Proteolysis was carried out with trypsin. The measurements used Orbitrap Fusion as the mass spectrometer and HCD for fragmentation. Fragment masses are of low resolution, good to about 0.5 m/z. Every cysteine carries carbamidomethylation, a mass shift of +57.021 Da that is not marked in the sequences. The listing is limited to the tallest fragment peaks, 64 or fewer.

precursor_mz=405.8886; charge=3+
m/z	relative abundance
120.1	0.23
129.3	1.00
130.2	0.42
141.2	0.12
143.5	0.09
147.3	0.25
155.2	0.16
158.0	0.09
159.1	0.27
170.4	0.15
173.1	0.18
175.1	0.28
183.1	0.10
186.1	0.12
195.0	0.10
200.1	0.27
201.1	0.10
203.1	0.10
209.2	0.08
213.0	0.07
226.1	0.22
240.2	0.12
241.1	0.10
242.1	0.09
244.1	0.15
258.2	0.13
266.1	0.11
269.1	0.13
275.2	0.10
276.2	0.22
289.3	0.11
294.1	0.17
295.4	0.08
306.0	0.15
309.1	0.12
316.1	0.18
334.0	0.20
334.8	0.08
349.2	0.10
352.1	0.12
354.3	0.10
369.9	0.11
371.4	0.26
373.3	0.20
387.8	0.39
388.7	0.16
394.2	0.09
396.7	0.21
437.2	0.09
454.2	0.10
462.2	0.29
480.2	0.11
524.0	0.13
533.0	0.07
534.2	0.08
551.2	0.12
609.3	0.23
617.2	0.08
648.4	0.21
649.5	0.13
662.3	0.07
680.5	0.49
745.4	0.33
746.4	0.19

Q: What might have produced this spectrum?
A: NLDKPPAWFK [high, 99%]

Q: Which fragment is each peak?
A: 120.1 is imm. F | 129.3 is y1-H2O | 147.3 is y1 | 159.1 is imm. W | 200.1 is a2 | 294.1 is y2 | 373.3 is y6 2+ | 480.2 is y3 | 648.4 is y5 | 745.4 is y6 | 746.4 is y6 iso1

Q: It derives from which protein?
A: Redoxin domain protein (TK0001_2437, A0A2N9AP10), residues 135 to 144 (shared; other genes: 1).

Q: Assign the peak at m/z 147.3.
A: Assignment for m/z 147.3: y1, i.e. the last residue (K), charge 1+.